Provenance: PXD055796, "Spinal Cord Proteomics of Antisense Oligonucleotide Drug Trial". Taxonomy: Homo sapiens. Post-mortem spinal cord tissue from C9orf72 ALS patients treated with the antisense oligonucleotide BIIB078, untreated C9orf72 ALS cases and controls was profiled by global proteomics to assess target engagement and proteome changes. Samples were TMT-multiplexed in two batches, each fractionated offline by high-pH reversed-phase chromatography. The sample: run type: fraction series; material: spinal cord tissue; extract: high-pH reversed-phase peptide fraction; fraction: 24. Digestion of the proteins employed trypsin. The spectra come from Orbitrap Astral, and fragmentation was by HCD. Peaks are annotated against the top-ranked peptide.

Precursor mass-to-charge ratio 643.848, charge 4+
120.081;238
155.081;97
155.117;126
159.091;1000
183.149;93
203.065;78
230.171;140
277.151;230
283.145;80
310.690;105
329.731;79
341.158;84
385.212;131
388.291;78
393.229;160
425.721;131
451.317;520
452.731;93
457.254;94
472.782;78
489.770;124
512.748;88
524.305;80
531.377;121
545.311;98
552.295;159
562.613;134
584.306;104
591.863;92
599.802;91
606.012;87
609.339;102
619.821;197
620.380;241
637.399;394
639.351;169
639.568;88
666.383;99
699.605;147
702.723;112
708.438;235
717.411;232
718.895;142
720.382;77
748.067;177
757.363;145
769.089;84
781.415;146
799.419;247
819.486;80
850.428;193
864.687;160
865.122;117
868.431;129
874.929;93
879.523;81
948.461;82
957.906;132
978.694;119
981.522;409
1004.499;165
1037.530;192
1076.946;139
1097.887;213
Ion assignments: 451.317 -> y1+ +K(tmtpro); 637.399 -> y2+ +W; 708.438 -> y3+ +A; 666.383 -> b3+ +(tmtpro)-TM(ox)L; 781.415 -> b4+ +D; 868.431 -> b5+ +S; 981.522 -> b6+ +L; 620.380 -> y2-NH3+; 310.690 -> y2-NH3++; 717.411 -> b4-CH4SO+; 850.428 -> b5-H2O+; 639.351 -> parent-H2O++++; 159.091 -> W immonium
Peptide candidates:
- (tmtpro)-TM(ox)LDSLWAAGQELQAWK(tmtpro) (90%)
Modifications: a TMTpro tag on the N-terminus, oxidation on M2 and a TMTpro tag on K17; Formula: C104[13C]14H184N24[15N]4O33S; Monoisotopic mass: 2571.3652 Da; Intensity explained: 38%; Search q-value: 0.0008; Protein: Triokinase/FMN cyclase (TKFC, Q3LXA3); Organism: Homo sapiens; Observed mass: 2571.363 Da